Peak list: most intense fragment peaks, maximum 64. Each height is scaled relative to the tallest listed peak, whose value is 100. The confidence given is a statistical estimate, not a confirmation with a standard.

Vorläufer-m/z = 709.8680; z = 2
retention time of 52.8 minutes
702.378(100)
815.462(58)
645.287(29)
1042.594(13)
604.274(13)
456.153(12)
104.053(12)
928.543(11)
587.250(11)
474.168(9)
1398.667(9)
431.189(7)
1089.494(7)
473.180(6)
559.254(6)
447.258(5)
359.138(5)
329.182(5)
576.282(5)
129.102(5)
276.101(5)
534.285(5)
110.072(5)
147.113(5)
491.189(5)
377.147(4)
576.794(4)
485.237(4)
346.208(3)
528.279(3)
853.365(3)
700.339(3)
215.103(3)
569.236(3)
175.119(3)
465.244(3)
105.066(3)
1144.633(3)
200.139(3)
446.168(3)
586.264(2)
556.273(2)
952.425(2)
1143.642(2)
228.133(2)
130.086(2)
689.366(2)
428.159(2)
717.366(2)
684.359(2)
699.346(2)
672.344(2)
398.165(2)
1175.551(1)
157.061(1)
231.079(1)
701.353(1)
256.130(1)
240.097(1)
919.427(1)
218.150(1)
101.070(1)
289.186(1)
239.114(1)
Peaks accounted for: y8+ 702.378; y9+ 815.462; y11+ 1042.594; b6+ 604.274; Imm-M 104.053; y10+ 928.543; b6-NH3+ 587.250; b5-NH3+ 474.168; b5-H2O+ 473.180; y5+ 447.258; b4-H2O+ 359.138; y4-NH3+ 329.182; a6+ 576.282; y1-H2O+ 129.102; b3+ 276.101; y6+ 534.285; y1+ 147.113; b5+ 491.189; b4+ 377.147; int. PASTGA 485.237; y4+ 346.208; b7-NH3+ 700.339; y2-H2O+ 200.139; b6-H2O+ 586.264; y12+ 1143.642; int. NI 228.133; y1-NH3+ 130.086; a7+ 689.366; b7+ 717.366; y8-H2O+ 684.359; b7-H2O+ 699.346; parent-NH3++ 701.353; int. PAS 256.130; y2+ 218.150; y3+ 289.186
What it could be:
#1 SGMTNIIPASTGAAK	0.99
Explained intensity: 72% | Bonds covered: 11 of 14 | Order not shown by the fragments: S1-M3, P8-A9

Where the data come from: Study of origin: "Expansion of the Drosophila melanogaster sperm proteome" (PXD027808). The sample is from Drosophila melanogaster. Experimental condition: strain: w1118; material: sperm from seminal vesicles; time: 7 days old; medium: cornmeal medium. Proteolytic enzyme: trypsin. Data acquired on Q Exactive.